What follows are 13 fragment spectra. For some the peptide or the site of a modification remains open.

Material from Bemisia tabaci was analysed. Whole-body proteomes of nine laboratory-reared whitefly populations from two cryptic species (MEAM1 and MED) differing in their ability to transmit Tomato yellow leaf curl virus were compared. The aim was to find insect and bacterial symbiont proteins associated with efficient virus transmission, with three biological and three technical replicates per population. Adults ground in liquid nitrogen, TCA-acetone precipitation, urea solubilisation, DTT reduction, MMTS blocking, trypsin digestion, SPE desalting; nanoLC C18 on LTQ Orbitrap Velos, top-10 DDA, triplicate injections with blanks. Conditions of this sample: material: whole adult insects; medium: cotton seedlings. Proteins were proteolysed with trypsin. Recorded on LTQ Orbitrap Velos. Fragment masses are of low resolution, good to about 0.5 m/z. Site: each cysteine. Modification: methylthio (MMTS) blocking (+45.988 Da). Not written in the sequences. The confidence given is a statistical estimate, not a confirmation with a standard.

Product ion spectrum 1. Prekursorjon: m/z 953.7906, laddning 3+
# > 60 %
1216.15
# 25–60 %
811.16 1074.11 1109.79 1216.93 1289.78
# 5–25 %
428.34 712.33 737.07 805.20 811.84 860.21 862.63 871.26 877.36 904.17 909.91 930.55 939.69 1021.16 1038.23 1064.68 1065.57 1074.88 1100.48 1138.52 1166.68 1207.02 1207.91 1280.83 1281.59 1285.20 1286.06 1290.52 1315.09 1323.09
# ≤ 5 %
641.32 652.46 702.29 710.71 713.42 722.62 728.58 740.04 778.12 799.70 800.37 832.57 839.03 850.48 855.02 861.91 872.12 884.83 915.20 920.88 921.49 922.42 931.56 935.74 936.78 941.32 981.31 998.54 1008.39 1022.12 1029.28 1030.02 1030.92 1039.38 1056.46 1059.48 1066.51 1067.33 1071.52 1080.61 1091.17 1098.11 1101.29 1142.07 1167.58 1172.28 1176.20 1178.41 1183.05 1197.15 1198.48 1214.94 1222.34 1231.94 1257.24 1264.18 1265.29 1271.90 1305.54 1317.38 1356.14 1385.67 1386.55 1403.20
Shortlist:
- TLTEGQAVEFEVVSSDKGPTAANVFCL as its M+1 isotope [0.80]
- TLTEGQ(deam)AVEFEVVSSDKGPTAANVFCL [0.10]
The extra dalton could be deamidation or an isotope peak.
Protein match: CSD domain-containing protein (BEMITA_LOCUS9841, A0A9P0CFB4) | Organism: Bemisia tabaci | Measured neutral mass: 2858.350 Da (M+1 peak)
Peak annotations (best match):
ion	m/z
y6	712.33
y6 iso1	713.42
b8	800.37
y10 or b20++	1038.23
b21++	1074.11
b22-H2O++	1100.48
b22++	1109.79
y11 or b23++	1166.68
b24++	1216.15
y12	1281.59
b25++	1289.78
y25++	1323.09

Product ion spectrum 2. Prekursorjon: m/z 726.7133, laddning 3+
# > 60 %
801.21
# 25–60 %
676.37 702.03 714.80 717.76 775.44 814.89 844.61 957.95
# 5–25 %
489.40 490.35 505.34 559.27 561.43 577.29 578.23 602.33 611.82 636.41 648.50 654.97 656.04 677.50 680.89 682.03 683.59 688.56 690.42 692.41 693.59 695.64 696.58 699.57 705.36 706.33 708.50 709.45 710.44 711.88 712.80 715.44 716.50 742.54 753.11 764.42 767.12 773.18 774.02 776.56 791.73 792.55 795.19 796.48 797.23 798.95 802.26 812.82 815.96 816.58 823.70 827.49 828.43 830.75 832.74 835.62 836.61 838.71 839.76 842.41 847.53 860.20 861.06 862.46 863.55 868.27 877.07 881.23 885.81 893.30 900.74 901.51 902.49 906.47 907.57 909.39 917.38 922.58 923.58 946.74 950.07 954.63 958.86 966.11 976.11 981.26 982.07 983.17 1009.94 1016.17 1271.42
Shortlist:
- VLNYSPGPIDTNMVSTLLDK as its M+1 isotope [0.90]
Share of listed intensity explained: 29% | Bond coverage: 8 of 19 | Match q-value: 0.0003 | Protein match: Sepiapterin reductase (BEMITA_LOCUS7592, A0A9P0F244) | Organism: Bemisia tabaci | Measured neutral mass: 2177.118 Da (M+1 peak)
Peak annotations:
ion	m/z
b4	490.35
b5-H2O	559.27
y10++	561.43
b5	577.29
b12++	636.41
y6	676.37
y6 iso1	677.50
b13++	702.03
y13-H2O++	714.80
b14-H2O++	742.54
y7	775.44
y7 iso1	776.56
y15++	801.21
b8	828.43
y16++	844.61
y8	906.47
b19++	1016.17
b12	1271.42

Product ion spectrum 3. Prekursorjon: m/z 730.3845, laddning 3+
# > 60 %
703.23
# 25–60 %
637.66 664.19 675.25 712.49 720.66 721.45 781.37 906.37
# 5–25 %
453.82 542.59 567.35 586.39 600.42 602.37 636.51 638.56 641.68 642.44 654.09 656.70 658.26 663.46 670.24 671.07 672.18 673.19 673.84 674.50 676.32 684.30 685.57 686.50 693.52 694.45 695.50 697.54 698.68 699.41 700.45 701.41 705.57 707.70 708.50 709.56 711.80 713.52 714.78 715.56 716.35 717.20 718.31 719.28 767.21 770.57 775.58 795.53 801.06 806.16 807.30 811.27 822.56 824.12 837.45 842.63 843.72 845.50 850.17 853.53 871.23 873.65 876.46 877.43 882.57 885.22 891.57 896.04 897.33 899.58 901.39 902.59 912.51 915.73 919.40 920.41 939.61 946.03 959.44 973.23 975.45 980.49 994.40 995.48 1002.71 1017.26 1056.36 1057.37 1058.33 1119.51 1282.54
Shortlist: unassigned
Measured neutral mass: 2188.132 Da

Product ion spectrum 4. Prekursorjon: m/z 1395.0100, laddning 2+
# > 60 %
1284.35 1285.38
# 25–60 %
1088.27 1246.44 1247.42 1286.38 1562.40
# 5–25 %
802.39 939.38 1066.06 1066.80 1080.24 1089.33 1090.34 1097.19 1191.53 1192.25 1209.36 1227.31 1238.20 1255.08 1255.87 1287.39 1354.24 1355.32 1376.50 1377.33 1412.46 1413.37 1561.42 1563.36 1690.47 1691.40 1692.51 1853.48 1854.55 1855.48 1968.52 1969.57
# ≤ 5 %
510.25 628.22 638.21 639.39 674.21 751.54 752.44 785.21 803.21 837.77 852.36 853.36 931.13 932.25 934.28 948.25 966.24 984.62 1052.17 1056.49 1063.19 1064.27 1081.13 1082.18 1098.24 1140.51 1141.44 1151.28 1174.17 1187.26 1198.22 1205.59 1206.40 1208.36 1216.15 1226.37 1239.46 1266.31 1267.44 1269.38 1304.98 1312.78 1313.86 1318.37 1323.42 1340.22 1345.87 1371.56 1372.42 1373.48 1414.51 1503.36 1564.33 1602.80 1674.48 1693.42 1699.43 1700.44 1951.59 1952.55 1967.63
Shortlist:
- YDQTCYNYECKPVCSTLQCGER as its M+2 isotope [0.90]
- YDQTCYN(deam)YECKPVCSTLQCGER as its M+1 isotope [0.05]
The extra dalton could be deamidation or an isotope peak.
Share of listed intensity explained: 44% | Bond coverage: 12 of 21 | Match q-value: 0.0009 | Protein match: EGF-like domain-containing protein (BEMITA_LOCUS4861, A0A9P0C472) | Organism: Bemisia tabaci | Measured neutral mass: 2788.005 Da (M+2 peak)
Peak annotations (best match):
ion	m/z
y5	638.21
y7	852.36
b7	934.28
y8	939.38
b8-NH3	1080.24
b8-NH3 iso1	1081.13
y9	1088.27
y9 iso1	1089.33
b8	1097.19
b8 iso1	1098.24
y10	1187.26
a9	1198.22
b9-H2O	1208.36
b9-NH3	1209.36
b9	1226.37
y20++	1255.08
y11-H2O	1266.31
y11-H2O iso1	1267.44
y11	1284.35
y11 iso1	1285.38
y12	1412.46
b11	1503.36
y13	1561.42
y14	1690.47
b13	1699.43
b13 iso1	1700.44
y15	1853.48
y15 iso1	1854.55
y16	1967.63

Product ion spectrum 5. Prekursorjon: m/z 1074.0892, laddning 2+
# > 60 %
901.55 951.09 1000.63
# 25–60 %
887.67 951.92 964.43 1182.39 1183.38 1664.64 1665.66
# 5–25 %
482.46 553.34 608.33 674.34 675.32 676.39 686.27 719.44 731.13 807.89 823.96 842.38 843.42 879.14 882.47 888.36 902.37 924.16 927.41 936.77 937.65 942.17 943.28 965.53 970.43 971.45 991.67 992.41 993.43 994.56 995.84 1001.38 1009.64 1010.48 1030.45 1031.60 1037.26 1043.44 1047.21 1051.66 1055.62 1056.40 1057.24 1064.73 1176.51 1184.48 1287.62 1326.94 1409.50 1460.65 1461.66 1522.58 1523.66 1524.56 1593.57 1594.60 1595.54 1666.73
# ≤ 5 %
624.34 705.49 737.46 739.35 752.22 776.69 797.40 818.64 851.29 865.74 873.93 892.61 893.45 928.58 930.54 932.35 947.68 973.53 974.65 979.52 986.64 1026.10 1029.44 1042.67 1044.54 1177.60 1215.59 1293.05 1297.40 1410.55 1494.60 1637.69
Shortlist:
- VAEVATDRQPDNLLAAHVVK as its M+1 isotope [0.99]
Share of listed intensity explained: 54% | Bond coverage: 12 of 19 | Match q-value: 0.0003 | Measured neutral mass: 2146.164 Da (M+1 peak)
Peak annotations:
ion	m/z
y6	624.34
b7	686.27
b8	842.38
b8 iso1	843.42
b17++	901.55
y17++	924.16
b18++	951.09
y9	964.43
y9 iso1	965.53
b9	970.43
b9 iso1	971.45
b19++	1000.63
precursor-H2O++	1064.73
y11	1176.51
y11 iso1	1177.60
b11	1182.39
b11 iso1	1183.38
y12-NH3	1287.62
b13	1409.50
b13 iso1	1410.55
y13	1460.65
y13 iso1	1461.66
a14	1494.60
b14	1522.58
b14 iso1	1523.66
b15	1593.57
b15 iso1	1594.60
b16	1664.64
b16 iso1	1665.66

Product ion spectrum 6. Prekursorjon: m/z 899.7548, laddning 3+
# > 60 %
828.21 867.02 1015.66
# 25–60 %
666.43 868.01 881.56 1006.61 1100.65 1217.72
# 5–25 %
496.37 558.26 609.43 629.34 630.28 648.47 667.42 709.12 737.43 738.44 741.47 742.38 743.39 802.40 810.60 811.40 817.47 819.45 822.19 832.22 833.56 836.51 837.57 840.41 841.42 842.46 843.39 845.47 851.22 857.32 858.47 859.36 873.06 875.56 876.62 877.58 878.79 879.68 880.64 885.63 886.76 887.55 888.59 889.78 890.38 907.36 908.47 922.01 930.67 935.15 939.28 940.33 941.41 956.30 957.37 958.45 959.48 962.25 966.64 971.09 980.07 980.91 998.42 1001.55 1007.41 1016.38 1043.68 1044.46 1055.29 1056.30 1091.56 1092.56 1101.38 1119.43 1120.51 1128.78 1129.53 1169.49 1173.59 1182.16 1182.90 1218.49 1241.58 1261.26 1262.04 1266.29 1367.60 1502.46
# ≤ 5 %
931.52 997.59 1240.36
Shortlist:
- DKYCTFNDDIQGTAAVAVAGLYASR as its M+2 isotope [0.95]
Share of listed intensity explained: 36% | Bond coverage: 10 of 24 | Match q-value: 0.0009 | Protein match: Malic enzyme (BEMITA_LOCUS8305, A0A9P0C904) | Organism: Bemisia tabaci | Measured neutral mass: 2696.243 Da (M+2 peak)
Peak annotations:
ion	m/z
y4	496.37
y5	609.43
y6-H2O	648.47
y6	666.43
y6 iso1	667.42
y7	737.43
y7 iso1	738.44
y8-NH3	819.45
y17++	832.22
y8	836.51
y8 iso1	837.57
b15++	845.47
y18++	889.78
a7	890.38
b17++	930.67
b18-H2O++	971.09
b18++	980.07
y10	1006.61
y10 iso1	1007.41
b19++	1015.66
b8-NH3	1016.38
b20++	1044.46
b21++	1100.65
b22++	1182.16
b23++ or y23-H2O++	1217.72
b24++	1261.26

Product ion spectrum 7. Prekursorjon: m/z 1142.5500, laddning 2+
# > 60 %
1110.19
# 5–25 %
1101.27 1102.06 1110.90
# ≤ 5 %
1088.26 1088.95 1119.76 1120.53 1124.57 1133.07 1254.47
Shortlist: unassigned
Measured neutral mass: 2283.085 Da

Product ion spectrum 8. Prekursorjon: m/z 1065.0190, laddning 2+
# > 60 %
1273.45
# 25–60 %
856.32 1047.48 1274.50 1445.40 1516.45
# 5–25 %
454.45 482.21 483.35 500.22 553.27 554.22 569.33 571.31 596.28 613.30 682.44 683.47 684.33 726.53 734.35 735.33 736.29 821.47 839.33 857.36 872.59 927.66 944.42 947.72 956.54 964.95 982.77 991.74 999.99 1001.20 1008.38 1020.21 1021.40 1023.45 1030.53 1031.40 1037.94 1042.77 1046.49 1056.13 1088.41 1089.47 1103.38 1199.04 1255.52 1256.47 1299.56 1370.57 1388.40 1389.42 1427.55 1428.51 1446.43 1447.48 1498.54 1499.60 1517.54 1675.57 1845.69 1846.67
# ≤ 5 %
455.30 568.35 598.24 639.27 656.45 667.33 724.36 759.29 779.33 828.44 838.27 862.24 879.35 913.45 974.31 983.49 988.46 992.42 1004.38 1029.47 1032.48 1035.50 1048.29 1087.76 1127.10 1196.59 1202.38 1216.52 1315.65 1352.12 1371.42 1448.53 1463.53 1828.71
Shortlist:
- ISGQNLAGN(deam)GQGSFDLDAVHK [0.99]
Share of listed intensity explained: 59% | Bond coverage: 14 of 20 | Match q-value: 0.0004 | Measured neutral mass: 2128.023 Da
Peak annotations:
ion	m/z
b5-H2O	482.21
b5	500.22
y5	569.33
b6-NH3	596.28
b6	613.30
b7-NH3	667.33
y6	682.44
y6 iso1	683.47
b7	684.33
b8-NH3	724.36
y7-H2O	779.33
b9-H2O	838.27
b9-NH3	839.33
b9	856.32
b9 iso1	857.36
b10	913.45
y8	944.42
y19++	964.95
y20++	1008.38
b11-H2O	1023.45
y10	1088.41
y10 iso1	1089.47
y11	1216.52
y12-H2O	1255.52
y12	1273.45
y12 iso1	1274.50
y13-H2O	1370.57
y13	1388.40
y13 iso1	1389.42
y14-H2O	1427.55
y14	1445.40
y14 iso1	1446.43
y15-H2O	1498.54
y15	1516.45
y15 iso1	1517.54
b17	1675.57
b19-NH3	1828.71
b19	1845.69
b19 iso1	1846.67

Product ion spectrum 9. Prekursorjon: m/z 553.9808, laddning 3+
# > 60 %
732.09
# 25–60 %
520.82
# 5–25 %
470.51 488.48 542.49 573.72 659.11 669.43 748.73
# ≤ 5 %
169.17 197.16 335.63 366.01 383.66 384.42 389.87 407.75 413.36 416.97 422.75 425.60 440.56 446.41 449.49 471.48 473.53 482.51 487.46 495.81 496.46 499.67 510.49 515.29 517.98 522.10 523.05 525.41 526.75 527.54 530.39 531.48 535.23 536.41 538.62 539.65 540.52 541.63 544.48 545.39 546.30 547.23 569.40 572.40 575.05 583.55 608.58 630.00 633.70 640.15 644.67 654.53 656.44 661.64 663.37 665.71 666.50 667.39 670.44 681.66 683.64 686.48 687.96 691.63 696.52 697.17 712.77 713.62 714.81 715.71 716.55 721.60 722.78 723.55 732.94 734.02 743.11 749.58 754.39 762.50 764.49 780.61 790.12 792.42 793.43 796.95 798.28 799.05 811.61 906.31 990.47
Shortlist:
- VPPSILANIDDVHLR as its M+1 isotope [0.99]
Share of listed intensity explained: 45% | Bond coverage: 6 of 14 | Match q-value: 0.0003 | Protein match: Coatomer subunit delta (BEMITA_LOCUS1024, A0A9P0C8G2) | Organism: Bemisia tabaci | Measured neutral mass: 1658.921 Da (M+1 peak)
Peak annotations:
ion	m/z
b2	197.16
y13+++	488.48
y14+++	520.82
y9++	526.75
y10++	583.55
y12++	683.64
y13++	732.09
y6	754.39
y14++	780.61

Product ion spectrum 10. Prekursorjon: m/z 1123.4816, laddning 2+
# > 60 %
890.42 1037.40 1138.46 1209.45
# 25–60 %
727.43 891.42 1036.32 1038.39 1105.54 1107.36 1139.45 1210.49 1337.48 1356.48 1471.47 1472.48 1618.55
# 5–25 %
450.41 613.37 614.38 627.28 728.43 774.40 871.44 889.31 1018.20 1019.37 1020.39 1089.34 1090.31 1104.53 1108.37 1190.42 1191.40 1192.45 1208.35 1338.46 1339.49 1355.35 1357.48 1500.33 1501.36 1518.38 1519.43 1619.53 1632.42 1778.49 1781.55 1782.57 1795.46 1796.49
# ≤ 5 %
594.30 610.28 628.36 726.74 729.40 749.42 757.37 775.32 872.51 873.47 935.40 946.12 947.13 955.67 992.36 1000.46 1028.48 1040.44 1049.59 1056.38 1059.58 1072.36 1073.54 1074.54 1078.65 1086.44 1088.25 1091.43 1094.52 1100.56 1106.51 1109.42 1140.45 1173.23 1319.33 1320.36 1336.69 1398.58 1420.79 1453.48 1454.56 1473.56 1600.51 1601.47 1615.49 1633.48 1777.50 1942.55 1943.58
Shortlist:
- GDYQYFDFATFYNYFQR as its M+1 isotope [0.75]
- GDYQYFDFATFYN(deam)YFQR [0.10]
The extra dalton could be deamidation or an isotope peak.
Measured neutral mass: 2244.949 Da (M+1 peak)
Peak annotations (best match):
ion	m/z
y3	450.41
b5-NH3	610.28
y4	613.37
y4 iso1	614.38
b5	627.28
b5 iso1	628.36
y5	727.43
y5 iso1	728.43
b6-NH3	757.37
b6	774.40
b6 iso1	775.32
b7-H2O	871.44
b7	889.31
y6	890.42
y6 iso1	891.42
b8-H2O	1018.20
b8	1036.32
y7	1037.40
y7 iso1	1038.39
b9-H2O	1089.34
y16++	1094.52
b9	1107.36
b9 iso1	1108.37
y8	1138.46
y8 iso1	1139.45
b10-H2O	1190.42
b10-NH3 or y9-H2O	1191.40
b10	1208.35
y9	1209.45
y9 iso1	1210.49
b11-H2O	1337.48
b11	1355.35
y10	1356.48
y10 iso1	1357.48
y11-H2O	1453.48
y11-NH3	1454.56
y11	1471.47
y11 iso1	1472.48
b12	1518.38
b12 iso1	1519.43
y12-H2O	1600.51
b13-NH3	1615.49
y12	1618.55
y12 iso1	1619.53
b13	1632.42
b13 iso1	1633.48
b14-H2O	1777.50
b14-NH3	1778.49
y13	1781.55
y13 iso1	1782.57
b14	1795.46
b14 iso1	1796.49
b15	1942.55
b15 iso1	1943.58

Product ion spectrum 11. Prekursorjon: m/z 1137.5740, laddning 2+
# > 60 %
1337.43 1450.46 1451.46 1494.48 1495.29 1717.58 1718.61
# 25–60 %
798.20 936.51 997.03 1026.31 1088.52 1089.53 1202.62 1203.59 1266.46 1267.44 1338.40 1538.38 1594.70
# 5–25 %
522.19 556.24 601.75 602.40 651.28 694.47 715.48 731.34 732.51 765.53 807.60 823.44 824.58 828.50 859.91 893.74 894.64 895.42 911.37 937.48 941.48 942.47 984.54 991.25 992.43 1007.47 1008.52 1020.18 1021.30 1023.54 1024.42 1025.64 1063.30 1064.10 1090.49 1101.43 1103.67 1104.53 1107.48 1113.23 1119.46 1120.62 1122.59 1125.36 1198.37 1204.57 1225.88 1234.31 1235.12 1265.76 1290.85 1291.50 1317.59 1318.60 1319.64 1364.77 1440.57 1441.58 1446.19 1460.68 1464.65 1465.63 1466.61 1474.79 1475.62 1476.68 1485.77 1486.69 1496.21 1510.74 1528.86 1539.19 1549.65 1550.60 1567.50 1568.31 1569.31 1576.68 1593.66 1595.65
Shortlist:
- IIEEAPAVIAEPEIFEDMEK as its M+1 isotope [0.98]
Share of listed intensity explained: 38% | Bond coverage: 9 of 19 | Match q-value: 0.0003 | Measured neutral mass: 2273.133 Da (M+1 peak)
Peak annotations:
ion	m/z
y4	522.19
b5	556.24
y5	651.28
y6	798.20
b8	823.44
b8 iso1	824.58
y15++	859.91
y7	911.37
b9	936.51
b9 iso1	937.48
b10	1007.47
b10 iso1	1008.52
y10	1266.46
y10 iso1	1267.44
y11	1337.43
y11 iso1	1338.40
y12	1450.46
y12 iso1	1451.46
b14	1475.62
b14 iso1	1476.68
y13	1549.65
y13 iso1	1550.60
y15	1717.58
y15 iso1	1718.61

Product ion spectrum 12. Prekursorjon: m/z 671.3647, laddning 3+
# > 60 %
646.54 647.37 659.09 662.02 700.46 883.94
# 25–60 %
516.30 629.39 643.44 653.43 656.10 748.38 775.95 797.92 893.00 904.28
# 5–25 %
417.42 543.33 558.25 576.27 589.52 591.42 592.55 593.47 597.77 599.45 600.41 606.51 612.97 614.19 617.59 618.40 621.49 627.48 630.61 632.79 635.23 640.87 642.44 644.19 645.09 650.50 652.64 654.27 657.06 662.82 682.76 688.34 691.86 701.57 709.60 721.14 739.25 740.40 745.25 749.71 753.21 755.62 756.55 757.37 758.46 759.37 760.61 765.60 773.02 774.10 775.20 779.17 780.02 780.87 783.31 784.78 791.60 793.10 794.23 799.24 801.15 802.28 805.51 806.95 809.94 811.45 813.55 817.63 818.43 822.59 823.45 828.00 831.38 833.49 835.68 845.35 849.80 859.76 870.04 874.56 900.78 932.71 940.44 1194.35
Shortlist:
- ILYDISDSFGTVALVNVGK as its M+1 isotope [0.99]
Share of listed intensity explained: 18% | Bond coverage: 7 of 18 | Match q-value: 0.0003 | Protein match: Cytosol aminopeptidase (BEMITA_LOCUS13471, A0A9P0AMW6) | Organism: Bemisia tabaci | Measured neutral mass: 2011.072 Da (M+1 peak)
Peak annotations:
ion	m/z
y4	417.42
y5	516.30
b5	618.40
y6	629.39
b13-H2O++	682.76
b13++	691.86
y7	700.46
y7 iso1	701.57
b14++	748.38
b15++	797.92
y16++	811.45
y17++	893.00

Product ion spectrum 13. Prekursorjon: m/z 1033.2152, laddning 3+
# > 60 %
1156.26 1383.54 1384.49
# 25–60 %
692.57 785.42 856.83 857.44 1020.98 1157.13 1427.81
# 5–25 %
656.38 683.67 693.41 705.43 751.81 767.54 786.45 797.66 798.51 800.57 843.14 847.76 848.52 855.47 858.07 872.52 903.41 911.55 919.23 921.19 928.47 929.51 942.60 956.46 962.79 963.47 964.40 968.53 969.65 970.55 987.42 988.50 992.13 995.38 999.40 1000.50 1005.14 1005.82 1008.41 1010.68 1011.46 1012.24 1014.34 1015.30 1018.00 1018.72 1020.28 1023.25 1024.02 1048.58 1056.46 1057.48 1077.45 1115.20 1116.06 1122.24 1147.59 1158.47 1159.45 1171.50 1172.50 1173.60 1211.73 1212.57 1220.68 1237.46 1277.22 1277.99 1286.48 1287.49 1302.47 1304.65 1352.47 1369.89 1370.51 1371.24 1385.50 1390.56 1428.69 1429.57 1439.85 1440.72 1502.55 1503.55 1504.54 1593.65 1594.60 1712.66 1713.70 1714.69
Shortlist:
- LKDGELEPYLKSEPIPDDNSGPVITAVAK as its M+2 isotope [0.99]
Share of listed intensity explained: 53% | Bond coverage: 13 of 28 | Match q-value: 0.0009 | Protein match: Protein disulfide-isomerase (BEMITA_LOCUS10188, A0A9P0F4F9) | Organism: Bemisia tabaci | Measured neutral mass: 3096.624 Da (M+2 peak)
Peak annotations:
ion	m/z
b6	656.38
y14++	692.57
b13++	751.81
b7	785.42
b7 iso1	786.45
y16++	797.66
b14++	800.57
y9	855.47
b15++	856.83
y10	942.60
b17++	962.79
y19++	969.65
b18++	1020.98
y11	1056.46
y11 iso1	1057.48
b19++	1077.45
y22++	1156.26
b10	1158.47
b10 iso1	1159.45
y12	1171.50
y12 iso1	1172.50
y23++	1220.68
y24++	1277.22
y13 or b11	1286.48
y14	1383.54
y14 iso1	1384.49
y27++	1427.81
b27++	1439.85
b13	1502.55
b13 iso1	1503.55
y16	1593.65
y16 iso1	1594.60
b15	1712.66
b15 iso1	1713.70